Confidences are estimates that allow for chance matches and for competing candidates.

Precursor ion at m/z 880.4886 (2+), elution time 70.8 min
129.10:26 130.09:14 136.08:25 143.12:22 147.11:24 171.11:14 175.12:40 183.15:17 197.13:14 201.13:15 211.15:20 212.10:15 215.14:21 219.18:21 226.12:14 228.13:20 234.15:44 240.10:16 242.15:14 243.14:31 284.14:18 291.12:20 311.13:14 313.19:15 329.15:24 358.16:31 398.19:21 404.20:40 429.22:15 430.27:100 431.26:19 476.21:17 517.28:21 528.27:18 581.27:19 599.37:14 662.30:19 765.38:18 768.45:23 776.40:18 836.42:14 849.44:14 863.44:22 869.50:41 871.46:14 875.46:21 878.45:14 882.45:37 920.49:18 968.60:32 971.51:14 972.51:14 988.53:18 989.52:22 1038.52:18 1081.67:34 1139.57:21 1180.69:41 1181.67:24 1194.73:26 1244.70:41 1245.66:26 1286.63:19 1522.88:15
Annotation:
- y1, 147.11
- y2, 234.15
- y4, 430.27
- y5, 581.27
- y7, 765.38
- y8, 878.45
- b2, 243.14
- b3, 358.16
- b5, 528.27
- y1-H2O, 129.10
- y1-NH3, 130.09
- a2, 215.14
- prec-H2O^2, 871.46
- internal ALQ, 313.19
Putative peptide: LEDVALQILLAC[Trioxidation]PVSK (90%)
Elemental formula: C77H134N18O26S
Theoretical neutral mass: 1758.9437 Da
Mass error: +10.7 ppm
Backbone bonds with an ion: 9 of 15
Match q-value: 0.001
Taxon: Homo sapiens

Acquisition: The sample under study is from Homo sapiens. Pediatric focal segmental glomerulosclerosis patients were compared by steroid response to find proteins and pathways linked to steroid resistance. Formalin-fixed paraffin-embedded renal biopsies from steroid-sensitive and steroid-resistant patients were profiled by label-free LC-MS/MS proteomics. The sample: material: kidney biopsy, formalin-fixed paraffin-embedded; clinical group: focal segmental glomerulosclerosis (children). Digestion of the proteins employed trypsin. Instrument = Q Exactive HF; fragmentation = HCD.